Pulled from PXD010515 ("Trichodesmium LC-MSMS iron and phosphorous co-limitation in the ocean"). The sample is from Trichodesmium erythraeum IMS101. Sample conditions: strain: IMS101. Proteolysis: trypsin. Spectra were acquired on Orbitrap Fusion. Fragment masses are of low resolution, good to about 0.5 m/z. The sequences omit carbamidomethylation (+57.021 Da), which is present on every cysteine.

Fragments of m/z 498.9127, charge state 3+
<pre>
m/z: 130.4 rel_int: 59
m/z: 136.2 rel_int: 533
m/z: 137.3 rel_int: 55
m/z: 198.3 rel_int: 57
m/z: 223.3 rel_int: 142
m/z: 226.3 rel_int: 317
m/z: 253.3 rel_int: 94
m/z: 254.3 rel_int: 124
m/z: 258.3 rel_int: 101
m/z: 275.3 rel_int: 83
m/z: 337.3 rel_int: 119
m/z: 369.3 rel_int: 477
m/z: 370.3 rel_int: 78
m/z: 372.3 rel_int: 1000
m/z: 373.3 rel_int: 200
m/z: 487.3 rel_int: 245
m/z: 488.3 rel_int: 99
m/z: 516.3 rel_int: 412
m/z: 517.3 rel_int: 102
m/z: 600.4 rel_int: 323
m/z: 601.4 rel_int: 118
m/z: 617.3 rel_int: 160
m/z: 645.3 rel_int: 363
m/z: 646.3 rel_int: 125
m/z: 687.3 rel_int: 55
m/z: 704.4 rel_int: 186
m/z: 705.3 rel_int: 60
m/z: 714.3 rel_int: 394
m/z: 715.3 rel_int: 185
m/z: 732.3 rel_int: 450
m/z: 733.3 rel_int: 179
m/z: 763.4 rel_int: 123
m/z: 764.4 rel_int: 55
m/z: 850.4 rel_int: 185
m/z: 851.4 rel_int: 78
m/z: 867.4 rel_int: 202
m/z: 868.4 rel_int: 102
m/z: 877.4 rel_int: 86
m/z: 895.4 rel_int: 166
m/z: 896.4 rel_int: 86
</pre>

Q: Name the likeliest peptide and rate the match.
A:
* RPDFESYIDPQK, confident

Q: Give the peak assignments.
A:
y2: 275.3
y3: 372.3
y4: 487.3
y5: 600.4
y6: 763.4
y7: 850.4
b2: 254.3
b3: 369.3
b4: 516.3
b5: 645.3
b6: 732.3
b7: 895.4
b6-H2O: 714.3
a2: 226.3
a5: 617.3
imm Y: 136.2
b3 M+1: 370.3
y3 M+1: 373.3
y4 M+1: 488.3
b4 M+1: 517.3
y5 M+1: 601.4
b5 M+1: 646.3
b6-H2O M+1: 715.3
b6 M+1: 733.3
y6 M+1: 764.4
y7 M+1: 851.4
b7 M+1: 896.4

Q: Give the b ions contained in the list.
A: b2, b3, b4, b5, b6 and b7.

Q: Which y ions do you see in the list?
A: y2, y3, y4, y5, y6 and y7.

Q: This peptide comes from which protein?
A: phosphoribulokinase (Tery_3654, Q10YF7), residues 164 to 175.

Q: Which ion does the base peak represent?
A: It is y3 at m/z 372.3: the last 3 residues (PQK), charge 1+.